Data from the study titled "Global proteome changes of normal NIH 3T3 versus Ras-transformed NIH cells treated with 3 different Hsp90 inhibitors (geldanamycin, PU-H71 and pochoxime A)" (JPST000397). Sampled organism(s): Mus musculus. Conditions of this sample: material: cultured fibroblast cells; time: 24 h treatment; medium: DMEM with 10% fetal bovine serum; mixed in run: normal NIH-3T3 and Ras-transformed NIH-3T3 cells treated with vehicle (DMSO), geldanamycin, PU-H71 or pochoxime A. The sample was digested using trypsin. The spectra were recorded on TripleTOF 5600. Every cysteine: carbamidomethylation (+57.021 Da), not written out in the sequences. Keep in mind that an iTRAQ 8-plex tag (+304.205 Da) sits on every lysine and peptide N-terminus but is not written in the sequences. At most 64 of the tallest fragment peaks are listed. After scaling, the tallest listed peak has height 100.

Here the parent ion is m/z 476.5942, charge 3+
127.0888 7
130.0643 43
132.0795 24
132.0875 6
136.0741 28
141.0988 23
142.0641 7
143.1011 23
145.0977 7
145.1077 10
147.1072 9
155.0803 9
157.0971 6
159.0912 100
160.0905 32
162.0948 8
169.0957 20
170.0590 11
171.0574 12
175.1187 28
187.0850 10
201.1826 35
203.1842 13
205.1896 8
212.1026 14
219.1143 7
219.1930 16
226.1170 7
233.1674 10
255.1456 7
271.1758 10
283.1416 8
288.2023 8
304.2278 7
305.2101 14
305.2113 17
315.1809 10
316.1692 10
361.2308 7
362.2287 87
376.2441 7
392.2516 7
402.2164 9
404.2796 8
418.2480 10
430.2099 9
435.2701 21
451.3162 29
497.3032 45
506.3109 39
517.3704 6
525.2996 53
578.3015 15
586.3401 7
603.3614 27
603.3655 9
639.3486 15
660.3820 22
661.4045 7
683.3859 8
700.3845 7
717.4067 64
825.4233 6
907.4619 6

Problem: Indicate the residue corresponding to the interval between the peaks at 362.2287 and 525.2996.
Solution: The difference is 163.0709, which corresponds to tyrosine (Y), residue mass 163.0633.

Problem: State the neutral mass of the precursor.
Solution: 1426.761 Da, found by subtracting 1.00728 from the m/z and multiplying the difference by 3.

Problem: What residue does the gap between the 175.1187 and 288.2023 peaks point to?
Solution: The step is 113.0836; leucine or isoleucine (L/I) has residue mass 113.0841 and matches it.

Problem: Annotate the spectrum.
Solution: y1 at 175.1187, y2 at 288.2023, y3 at 435.2701, y4 at 506.3109, y5 at 603.3614, y6 at 660.3820, y7 at 717.4067, b1 at 362.2287, b2 at 525.2996, b5 at 825.4233, y2-NH3 at 271.1758, y3-NH3 at 418.2480, y5-NH3 at 586.3401, y7-NH3 at 700.3845, a2 at 497.3032, a3 at 683.3859, int. GP at 155.0803, int. PA at 169.0957, int. GGP at 212.1026, int. AF at 219.1143, int. GPA at 226.1170, int. GGPA at 283.1416, Imm-Y at 136.0741, Imm-W at 159.0912, tag ion at 305.2113

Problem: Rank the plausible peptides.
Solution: GYWGGPAFLR (0.99)

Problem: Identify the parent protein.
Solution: Sulfide:quinone oxidoreductase, mitochondrial (Sqor, Q9R112), residues 433 to 442.

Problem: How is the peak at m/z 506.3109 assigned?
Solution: m/z 506.3109 is y4: the last 4 residues (AFLR), charge 1+.